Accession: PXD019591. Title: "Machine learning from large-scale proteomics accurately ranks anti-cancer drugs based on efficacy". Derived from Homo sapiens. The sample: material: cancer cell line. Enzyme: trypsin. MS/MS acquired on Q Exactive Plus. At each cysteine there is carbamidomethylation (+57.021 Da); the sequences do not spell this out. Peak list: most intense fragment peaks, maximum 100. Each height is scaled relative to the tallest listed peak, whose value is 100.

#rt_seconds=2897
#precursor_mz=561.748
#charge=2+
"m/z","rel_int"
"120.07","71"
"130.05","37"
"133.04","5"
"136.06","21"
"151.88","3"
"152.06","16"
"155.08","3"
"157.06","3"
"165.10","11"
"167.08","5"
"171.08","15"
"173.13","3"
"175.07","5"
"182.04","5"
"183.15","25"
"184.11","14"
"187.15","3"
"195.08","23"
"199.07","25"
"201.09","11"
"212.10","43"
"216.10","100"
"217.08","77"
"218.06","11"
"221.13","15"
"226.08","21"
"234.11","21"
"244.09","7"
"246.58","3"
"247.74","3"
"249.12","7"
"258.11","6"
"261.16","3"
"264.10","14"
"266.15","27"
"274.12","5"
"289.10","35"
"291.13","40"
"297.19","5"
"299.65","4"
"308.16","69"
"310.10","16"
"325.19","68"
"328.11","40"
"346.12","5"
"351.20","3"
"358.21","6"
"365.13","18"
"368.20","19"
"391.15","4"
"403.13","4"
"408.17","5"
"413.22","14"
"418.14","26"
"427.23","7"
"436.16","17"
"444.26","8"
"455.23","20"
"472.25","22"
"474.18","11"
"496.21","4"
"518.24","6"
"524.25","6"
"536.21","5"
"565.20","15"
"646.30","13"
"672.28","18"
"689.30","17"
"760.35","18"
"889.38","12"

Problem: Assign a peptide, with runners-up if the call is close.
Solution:
* NPLFCGAENT - 0.99

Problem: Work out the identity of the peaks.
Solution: y2 234.11; b2 212.10; b3 325.19; b4 472.25; b6 689.30; b7 760.35; b8 889.38; y2-18 216.10; y2-17 217.08; y3-17 346.12; y5-17 474.18; b2-17 195.08; b3-17 308.16; b4-17 455.23; b6-17 672.28; a2 184.11; a3 297.19; a4 444.26; int(AE) 201.09; int(EN-18) 226.08; int(EN) 244.09; int(GAE) 258.11; int(CGA) 289.10; int(PLF) 358.21; int(FCG) 365.13; int(CGAE) 418.14; int(FCGA) 436.16; int(PLFC) 518.24; int(PLFCGA) 646.30; immonium C(cam) 133.04

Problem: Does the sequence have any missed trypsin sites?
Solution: No site was missed.